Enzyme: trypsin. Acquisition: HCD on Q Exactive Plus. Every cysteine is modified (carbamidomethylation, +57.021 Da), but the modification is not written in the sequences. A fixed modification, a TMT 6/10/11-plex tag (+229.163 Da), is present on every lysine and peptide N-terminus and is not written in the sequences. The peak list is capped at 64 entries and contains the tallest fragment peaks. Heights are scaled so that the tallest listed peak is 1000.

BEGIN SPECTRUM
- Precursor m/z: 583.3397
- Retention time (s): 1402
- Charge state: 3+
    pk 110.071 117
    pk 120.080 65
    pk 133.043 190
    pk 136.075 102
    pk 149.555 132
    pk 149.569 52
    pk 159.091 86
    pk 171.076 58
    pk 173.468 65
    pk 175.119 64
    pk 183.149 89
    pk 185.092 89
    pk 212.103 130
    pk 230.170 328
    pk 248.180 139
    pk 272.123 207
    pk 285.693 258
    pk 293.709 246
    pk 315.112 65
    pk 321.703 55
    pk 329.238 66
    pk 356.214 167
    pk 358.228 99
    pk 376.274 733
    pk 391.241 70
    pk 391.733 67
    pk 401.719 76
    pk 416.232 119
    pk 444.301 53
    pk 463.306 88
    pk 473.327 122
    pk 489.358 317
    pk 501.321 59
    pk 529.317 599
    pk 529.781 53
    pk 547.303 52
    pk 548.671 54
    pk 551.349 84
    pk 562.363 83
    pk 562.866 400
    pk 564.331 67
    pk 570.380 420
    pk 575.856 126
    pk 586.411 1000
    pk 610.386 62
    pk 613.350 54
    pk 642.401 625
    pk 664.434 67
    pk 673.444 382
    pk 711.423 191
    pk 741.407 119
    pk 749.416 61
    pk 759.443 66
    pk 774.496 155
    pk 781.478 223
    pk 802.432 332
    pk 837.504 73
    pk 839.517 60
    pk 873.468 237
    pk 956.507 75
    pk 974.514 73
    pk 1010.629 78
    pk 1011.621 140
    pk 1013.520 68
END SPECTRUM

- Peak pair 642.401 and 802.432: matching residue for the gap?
  The gap amounts to 160.031; the matching residue is cysteine (C) with carbamidomethylation at residue mass 160.031.

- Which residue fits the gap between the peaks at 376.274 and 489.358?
  The residue mass of leucine or isoleucine (L/I) is 113.084, which matches the gap of 113.084.

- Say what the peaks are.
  [(376.274, "y1 +K"), (489.358, "y2 +L"), (586.411, "y3 +P"), (293.709, "y3++"), (673.444, "y4 +S"), (774.496, "y5 +T"), (416.232, "b2 +DA"), (529.317, "b3 +I"), (642.401, "b4 +I"), (802.432, "b5 +C"), (873.468, "b6 +A"), (974.514, "b7 +T"), (956.507, "b7-H2O"), (501.321, "a3"), (185.092, "int SP"), (133.043, "immonium C(cam)"), (230.170, "whole tag")]

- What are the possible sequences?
  DAIICATTSPLK, 99%

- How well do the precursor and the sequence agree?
  Error +1.0 ppm vs. calculated m/z 583.3391.